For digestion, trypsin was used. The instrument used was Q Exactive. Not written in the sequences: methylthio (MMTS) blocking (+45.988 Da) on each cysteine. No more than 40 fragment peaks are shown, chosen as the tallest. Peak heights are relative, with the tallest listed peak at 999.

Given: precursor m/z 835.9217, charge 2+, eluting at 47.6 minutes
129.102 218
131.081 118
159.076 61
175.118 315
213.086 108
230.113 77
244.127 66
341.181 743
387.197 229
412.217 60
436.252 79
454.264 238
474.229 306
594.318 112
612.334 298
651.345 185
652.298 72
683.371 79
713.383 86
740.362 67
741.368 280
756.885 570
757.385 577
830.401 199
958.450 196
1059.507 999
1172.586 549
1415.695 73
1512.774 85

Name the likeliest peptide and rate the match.
1. SAPDKITQQEVSPDR (firm)

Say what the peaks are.
131.081 is a2, 159.076 is b2, 175.118 is y1, 213.086 is internal PD, 230.113 is internal TQ, 244.127 is internal DK, 341.181 is internal PDK, 387.197 is y3, 412.217 is b8-H2O++, 454.264 is internal PDKI, 474.229 is y4, 594.318 is b6-H2O, 612.334 is b6, 683.371 is internal PDKITQ, 713.383 is b7, 756.885 is y13++, 757.385 is y13++ 13C, 830.401 is y7, 958.450 is y8, 1059.507 is y9, 1172.586 is y10, 1415.695 is y12, 1512.774 is y13

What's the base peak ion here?
The ion y9 gives the peak at m/z 1059.507; it corresponds to the last 9 residues (TQQEVSPDR), charge 1+.

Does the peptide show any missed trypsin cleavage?
The enzyme failed to cut after K5, giving a count of 1.

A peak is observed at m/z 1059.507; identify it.
The ion at m/z 1059.507 is y9, corresponding to the last 9 residues (TQQEVSPDR), charge 1+.